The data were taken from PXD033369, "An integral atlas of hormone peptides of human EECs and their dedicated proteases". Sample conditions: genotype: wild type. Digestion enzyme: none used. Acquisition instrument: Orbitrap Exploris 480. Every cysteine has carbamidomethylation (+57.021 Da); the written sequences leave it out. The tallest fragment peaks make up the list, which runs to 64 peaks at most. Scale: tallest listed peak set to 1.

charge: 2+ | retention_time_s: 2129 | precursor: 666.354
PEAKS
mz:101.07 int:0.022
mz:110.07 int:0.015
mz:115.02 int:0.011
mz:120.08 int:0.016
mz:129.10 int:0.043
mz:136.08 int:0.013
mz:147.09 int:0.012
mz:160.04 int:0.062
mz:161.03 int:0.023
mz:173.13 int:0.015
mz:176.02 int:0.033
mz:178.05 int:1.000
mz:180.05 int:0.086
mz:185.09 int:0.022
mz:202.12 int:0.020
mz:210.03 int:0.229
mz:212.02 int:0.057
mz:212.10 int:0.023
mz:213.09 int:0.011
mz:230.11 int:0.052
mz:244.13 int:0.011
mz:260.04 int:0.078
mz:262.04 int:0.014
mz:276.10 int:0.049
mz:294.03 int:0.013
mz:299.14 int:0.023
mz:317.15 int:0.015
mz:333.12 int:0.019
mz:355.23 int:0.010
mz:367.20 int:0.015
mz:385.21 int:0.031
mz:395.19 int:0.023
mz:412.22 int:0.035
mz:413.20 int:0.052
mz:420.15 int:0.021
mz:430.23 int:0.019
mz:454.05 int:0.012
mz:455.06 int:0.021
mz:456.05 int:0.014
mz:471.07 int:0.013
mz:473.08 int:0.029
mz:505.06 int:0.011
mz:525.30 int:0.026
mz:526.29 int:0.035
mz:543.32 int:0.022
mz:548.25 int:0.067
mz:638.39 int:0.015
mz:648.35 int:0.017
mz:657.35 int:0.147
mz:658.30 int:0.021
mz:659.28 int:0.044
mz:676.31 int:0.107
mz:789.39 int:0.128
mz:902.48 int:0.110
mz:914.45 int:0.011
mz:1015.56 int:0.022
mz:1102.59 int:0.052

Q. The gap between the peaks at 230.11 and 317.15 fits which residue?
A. Subtraction gives 87.04, which matches the residue mass of serine (S) (87.03).

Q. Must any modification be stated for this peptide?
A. None to report.

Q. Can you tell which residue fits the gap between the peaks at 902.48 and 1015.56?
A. The match is leucine or isoleucine (L/I): gap 113.08, residue mass 113.08.

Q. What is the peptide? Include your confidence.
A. QTSILIQKSGPC
How sure: 0.99

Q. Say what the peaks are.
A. 101.07 (a1); 202.12 (a2); 212.10 (b2-H2O); 213.09 (b2-NH3); 230.11 (b2); 276.10 (y2); 299.14 (b3-H2O); 317.15 (b3); 333.12 (y3); 355.23 (int(LIQ)); 412.22 (b4-H2O); 413.20 (b4-NH3); 420.15 (y4); 430.23 (b4); 525.30 (b5-H2O); 526.29 (b5-NH3); 543.32 (b5); 548.25 (y5); 657.35 (precursor-H2O++); 658.30 (y6-H2O); 659.28 (y6-NH3); 676.31 (y6); 789.39 (y7); 902.48 (y8); 1015.56 (y9); 1102.59 (y10)

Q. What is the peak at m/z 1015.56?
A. The annotation at m/z 1015.56 is y9, which stands for the last 9 residues (ILIQKSGPC), charge 1+.

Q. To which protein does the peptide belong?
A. Serine protease inhibitor Kazal-type 1 (SPINK1, P00995), residues 68 to 79.

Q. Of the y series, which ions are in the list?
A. y2, y3, y4, y5, y6, y7, y8, y9 and y10.

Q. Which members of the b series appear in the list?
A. b2, b3, b4 and b5.